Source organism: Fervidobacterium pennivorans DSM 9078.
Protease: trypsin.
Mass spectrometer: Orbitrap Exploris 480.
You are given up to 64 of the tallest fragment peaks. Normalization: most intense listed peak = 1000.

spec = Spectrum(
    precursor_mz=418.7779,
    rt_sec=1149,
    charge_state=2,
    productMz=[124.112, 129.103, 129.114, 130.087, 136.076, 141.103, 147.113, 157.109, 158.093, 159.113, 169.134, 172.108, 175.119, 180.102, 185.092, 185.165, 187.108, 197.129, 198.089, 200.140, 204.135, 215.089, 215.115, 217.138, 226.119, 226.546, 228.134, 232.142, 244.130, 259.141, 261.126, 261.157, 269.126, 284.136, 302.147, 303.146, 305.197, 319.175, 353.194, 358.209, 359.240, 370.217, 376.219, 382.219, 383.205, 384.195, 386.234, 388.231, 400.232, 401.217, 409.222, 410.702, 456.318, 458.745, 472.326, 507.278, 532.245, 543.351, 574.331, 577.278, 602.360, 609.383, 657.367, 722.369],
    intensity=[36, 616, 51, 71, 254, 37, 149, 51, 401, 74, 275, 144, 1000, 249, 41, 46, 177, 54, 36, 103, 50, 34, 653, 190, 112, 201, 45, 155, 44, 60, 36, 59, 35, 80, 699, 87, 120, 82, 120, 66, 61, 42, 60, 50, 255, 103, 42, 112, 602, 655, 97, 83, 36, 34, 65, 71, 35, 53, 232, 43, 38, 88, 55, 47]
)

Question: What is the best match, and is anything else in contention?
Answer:
1. KVHIALR, high, 95%

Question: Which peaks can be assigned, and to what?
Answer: 129.11 [imm(R)]; 157.11 [y1-H2O]; 158.09 [y1-NH3]; 175.12 [y1]; 305.20 [y5++]; 359.24 [y3]; 472.33 [y4]; 609.38 [y5]

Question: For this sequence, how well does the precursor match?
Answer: By calculation the m/z is 418.7769, which means an error of +2.4 ppm.